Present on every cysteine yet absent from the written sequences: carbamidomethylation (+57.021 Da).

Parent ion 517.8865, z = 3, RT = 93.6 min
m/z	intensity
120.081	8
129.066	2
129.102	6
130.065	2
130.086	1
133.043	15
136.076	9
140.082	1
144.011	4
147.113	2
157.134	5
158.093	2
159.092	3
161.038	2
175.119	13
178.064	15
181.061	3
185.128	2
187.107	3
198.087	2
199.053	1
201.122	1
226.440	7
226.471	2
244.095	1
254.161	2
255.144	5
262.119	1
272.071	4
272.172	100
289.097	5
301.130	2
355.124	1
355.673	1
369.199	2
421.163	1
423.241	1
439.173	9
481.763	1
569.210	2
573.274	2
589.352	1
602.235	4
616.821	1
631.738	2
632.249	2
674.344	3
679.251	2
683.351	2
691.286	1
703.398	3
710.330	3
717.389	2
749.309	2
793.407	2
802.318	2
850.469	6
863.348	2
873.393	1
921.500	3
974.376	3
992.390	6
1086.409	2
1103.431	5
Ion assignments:
| m/z | ion |
|---|---|
| 175.119 | y1 +R |
| 272.172 | y2 +P |
| 573.274 | y4 +WD |
| 710.330 | y5 +H |
| 355.673 | y5++ |
| 873.393 | y6 +Y |
| 289.097 | b2 +CQ |
| 679.251 | b5 +ENF |
| 158.093 | y1-NH3 |
| 254.161 | y2-H2O |
| 255.144 | y2-NH3 |
| 272.071 | b2-NH3 |
| 631.738 | b9-H2O++ |
| 133.043 | a1 |
| 244.095 | int. EN |
| 262.119 | int. NF |
| 301.130 | int. YH |
| 439.173 | int. HWD |
| 602.235 | int. YHWD |
| 120.081 | Imm-F |
| 136.076 | Imm-Y |
| 159.092 | Imm-W |
Best candidate: CQENFYHWDPR, 99%
PTMs: only the fixed ones
Molecular formula: C69H90N20O20S
Calculated mass: 1550.6361 Da
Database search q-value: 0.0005
From protein: Laminin subunit gamma-3 (LAMC3, Q9Y6N6)
Organism: Homo sapiens
Measured neutral mass: 1550.638 Da
Order not shown by the fragments: C1-Q2, E3-F5, W8-D9

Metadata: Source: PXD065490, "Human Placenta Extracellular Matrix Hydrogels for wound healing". The sample analysed here came from Homo sapiens. The study develops injectable hydrogels from decellularized human placental extracellular matrix, with and without tannic acid crosslinking, for wound healing. Proteomics was used to characterise the protein content of the decellularized placental matrix; the runs form no compared groups. Recorded for this sample: material: decellularized placental extracellular matrix. Digestion of the proteins employed trypsin. Tandem mass spectra were obtained on Orbitrap Exploris 480.